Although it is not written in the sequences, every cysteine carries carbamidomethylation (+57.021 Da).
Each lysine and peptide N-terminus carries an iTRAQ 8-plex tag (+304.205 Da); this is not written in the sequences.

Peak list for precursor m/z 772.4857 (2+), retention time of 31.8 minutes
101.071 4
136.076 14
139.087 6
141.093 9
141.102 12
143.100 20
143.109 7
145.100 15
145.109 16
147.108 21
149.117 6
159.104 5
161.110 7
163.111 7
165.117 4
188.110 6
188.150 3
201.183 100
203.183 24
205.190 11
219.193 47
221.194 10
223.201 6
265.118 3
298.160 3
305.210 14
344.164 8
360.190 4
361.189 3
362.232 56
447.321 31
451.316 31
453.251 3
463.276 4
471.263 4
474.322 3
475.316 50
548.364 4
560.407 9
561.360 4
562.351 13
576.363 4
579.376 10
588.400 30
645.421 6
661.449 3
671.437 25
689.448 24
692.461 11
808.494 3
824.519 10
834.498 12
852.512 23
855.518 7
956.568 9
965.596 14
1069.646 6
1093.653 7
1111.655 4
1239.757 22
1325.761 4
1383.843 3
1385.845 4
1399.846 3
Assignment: GLLTYIQK (confident, 99%)
Modified residues: only the fixed ones
Calculated mass: 1542.9595 Da
Precursor mass error: -1.7 ppm
Matched intensity: 49%
Protein: Small ribosomal subunit protein uS15 (rpsO, B0JPD9)
Protein positions: 65-72
Taxon: Microcystis aeruginosa
Observed mass: 1542.957 Da
Order taken from the database: none
Fragment ions: 451.316 (y1) | 579.376 (y2) | 692.461 (y3) | 855.518 (y4) | 956.568 (y5) | 1069.646 (y6) | 362.232 (b1) | 475.316 (b2) | 588.400 (b3) | 689.448 (b4) | 852.512 (b5) | 965.596 (b6) | 1093.653 (b7) | 561.360 (y2-H2O) | 562.351 (y2-NH3) | 671.437 (b4-H2O) | 834.498 (b5-H2O) | 447.321 (a2) | 560.407 (a3) | 661.449 (a4) | 824.519 (a5) | 265.118 (int TY) | 101.071 (Q immonium) | 136.076 (Y immonium) | 305.210 (tag ion)

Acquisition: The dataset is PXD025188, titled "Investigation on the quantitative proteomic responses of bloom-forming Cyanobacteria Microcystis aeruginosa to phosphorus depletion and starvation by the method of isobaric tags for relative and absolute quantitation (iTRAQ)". Taxonomy: Microcystis aeruginosa. The study asks how phosphorus limitation changes the proteome of the bloom-forming cyanobacterium Microcystis aeruginosa FACHB-905 and its microcystin production. Cultures were grown for 7 days at 5.4, 0.054 or 0 mg/L phosphorus, and biological replicates were combined in one 8-plex iTRAQ experiment. The runs are the 15 SCX fractions of that single labelled mixture. Cells ground in liquid nitrogen, TCA/acetone precipitation, SDT lysis, FASP trypsin digestion, 8-plex iTRAQ labelling, pooled, SCX fractionation into 15 fractions, C18 nanoLC-MS/MS (60 min) on Q Exactive, positive mode, top-10 HCD. Experimental condition: strain: FACHB-905; material: cells; medium: BG-11 with varied phosphorus; time: 7 days; mixed conditions: phosphorus 5.4 mg/L (2 replicates), 0.054 mg/L (3 replicates), 0 mg/L (3 replicates); fraction: SCX fraction 6. The protease here was trypsin. Instrument: Q Exactive HF, HCD.